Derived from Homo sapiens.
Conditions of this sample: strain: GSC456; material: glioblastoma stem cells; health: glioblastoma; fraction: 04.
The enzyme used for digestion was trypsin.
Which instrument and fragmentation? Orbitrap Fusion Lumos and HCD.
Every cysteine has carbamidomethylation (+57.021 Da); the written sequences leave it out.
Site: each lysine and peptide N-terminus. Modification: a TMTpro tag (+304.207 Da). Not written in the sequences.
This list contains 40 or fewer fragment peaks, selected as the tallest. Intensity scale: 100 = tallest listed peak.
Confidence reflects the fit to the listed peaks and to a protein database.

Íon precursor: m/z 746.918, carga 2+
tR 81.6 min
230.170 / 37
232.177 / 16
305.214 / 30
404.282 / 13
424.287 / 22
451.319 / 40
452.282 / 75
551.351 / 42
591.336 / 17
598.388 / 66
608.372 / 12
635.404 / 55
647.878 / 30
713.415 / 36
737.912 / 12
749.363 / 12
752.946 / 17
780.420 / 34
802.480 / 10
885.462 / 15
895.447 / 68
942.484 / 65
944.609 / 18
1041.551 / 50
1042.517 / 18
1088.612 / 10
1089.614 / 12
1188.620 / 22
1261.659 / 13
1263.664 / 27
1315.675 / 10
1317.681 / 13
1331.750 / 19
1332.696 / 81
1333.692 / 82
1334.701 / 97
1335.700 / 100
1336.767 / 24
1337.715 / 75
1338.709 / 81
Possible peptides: {"FVGGDDFK": "very strong, 99%"}
Modifications: only the fixed ones
Chemical formula: C57[13C]14H107N11[15N]4O19
Calculated mass: 1491.8219 Da
Share of listed intensity explained: 40%
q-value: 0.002
Source protein: Inositol-3-phosphate synthase 1 (ISYNA1, Q9NPH2)
Protein positions: 298-305
Species: Homo sapiens
Observed mass: 1491.821 Da
What each peak is:
230.170 / 37 none
232.177 / 16 none
305.214 / 30 whole tag
404.282 / 13 none
424.287 / 22 a1
451.319 / 40 y1
452.282 / 75 b1
551.351 / 42 b2
591.336 / 17 none
598.388 / 66 y2
608.372 / 12 b3
635.404 / 55 none
647.878 / 30 none
713.415 / 36 y3
737.912 / 12 precursor-H2O^2+
749.363 / 12 none
752.946 / 17 none
780.420 / 34 b5
802.480 / 10 none
885.462 / 15 y5
895.447 / 68 b6
942.484 / 65 y6
944.609 / 18 none
1041.551 / 50 y7
1042.517 / 18 b7
1088.612 / 10 none
1089.614 / 12 none
1188.620 / 22 none
1261.659 / 13 none
1263.664 / 27 none
1315.675 / 10 none
1317.681 / 13 none
1331.750 / 19 none
1332.696 / 81 none
1333.692 / 82 none
1334.701 / 97 none
1335.700 / 100 none
1336.767 / 24 none
1337.715 / 75 none
1338.709 / 81 none